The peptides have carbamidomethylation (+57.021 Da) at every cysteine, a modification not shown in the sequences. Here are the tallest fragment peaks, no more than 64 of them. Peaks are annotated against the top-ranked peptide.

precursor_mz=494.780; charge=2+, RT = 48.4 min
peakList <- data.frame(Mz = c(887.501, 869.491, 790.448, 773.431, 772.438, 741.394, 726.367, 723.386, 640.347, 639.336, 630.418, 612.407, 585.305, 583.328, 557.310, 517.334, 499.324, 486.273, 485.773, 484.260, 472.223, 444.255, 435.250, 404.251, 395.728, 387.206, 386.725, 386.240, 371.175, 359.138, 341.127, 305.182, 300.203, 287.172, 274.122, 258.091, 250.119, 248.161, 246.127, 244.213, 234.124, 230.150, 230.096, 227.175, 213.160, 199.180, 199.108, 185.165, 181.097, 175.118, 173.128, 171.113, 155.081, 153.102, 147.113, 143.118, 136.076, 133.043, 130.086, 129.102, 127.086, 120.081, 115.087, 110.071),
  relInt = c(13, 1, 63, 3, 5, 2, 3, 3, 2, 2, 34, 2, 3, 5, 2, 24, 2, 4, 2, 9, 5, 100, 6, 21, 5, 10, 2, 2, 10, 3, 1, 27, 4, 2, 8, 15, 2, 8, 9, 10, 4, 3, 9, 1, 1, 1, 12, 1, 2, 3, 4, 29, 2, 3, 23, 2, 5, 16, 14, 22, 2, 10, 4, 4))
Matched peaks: [(147.113, "y1"), (248.161, "y2"), (305.182, "y3"), (404.251, "y4"), (517.334, "y5"), (630.418, "y6"), (790.448, "y7"), (395.728, "y7^2+"), (887.501, "y8"), (444.255, "y8^2+"), (199.108, "b2"), (359.138, "b3"), (472.223, "b4"), (585.305, "b5"), (741.394, "b7"), (129.102, "y1-18"), (130.086, "y1-17"), (230.150, "y2-18"), (287.172, "y3-18"), (386.240, "y4-18"), (499.324, "y5-18"), (612.407, "y6-18"), (772.438, "y7-18"), (386.725, "y7-18^2+"), (869.491, "y8-18"), (435.250, "y8-18^2+"), (181.097, "b2-18"), (341.127, "b3-18"), (723.386, "b7-18"), (171.113, "a2"), (557.310, "a5"), (485.773, "prec-18^2+"), (185.165, "int. LV-28"), (199.180, "int. LL-28"), (213.160, "int. LV"), (227.175, "int. LL"), (230.096, "int. PC-28"), (246.127, "int. CL-28"), (258.091, "int. PC"), (274.122, "int. CL"), (371.175, "int. PCL"), (387.206, "int. CLL"), (484.260, "int. PCLL"), (486.273, "int. CLLV"), (583.328, "int. PCLLV"), (640.347, "int. PCLLVG"), (133.043, "imm. C(cam)")]
Best match: TPCLLVGTK
Match confidence: 0.99
Not ruled out: none close
Modified residues: only the fixed ones
Formula: C43H77N11O13S
Theoretical neutral mass: 987.5423 Da

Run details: This one is from Entamoeba histolytica HM-1:IMSS. Sample details: strain: HM-1:IMSS; material: trophozoites; genotype: HA-EhRacM overexpression; treatment: DSP crosslinking; medium: BIS medium; extract: anti-HA co-immunoprecipitation eluate. Proteolysis: trypsin. Acquisition instrument: Orbitrap Fusion Lumos.